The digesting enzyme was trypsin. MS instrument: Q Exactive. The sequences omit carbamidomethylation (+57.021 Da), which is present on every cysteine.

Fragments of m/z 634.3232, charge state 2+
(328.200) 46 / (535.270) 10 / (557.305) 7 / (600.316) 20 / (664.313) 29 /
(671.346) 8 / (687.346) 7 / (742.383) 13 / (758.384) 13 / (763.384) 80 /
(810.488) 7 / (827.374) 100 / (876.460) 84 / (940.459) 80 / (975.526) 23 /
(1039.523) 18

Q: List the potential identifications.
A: DLVIYEM(ox)NVR
Conf.: near certain, 99%
Other contenders: -

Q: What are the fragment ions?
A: 535.270 = y(4), 600.316 = y(5)-CH4SO, 664.313 = y(5), 827.374 = y(6), 876.460 = y(7)-CH4SO, 940.459 = y(7), 975.526 = y(8)-CH4SO, 1039.523 = y(8)

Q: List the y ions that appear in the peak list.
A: y4, y5, y6, y7 and y8.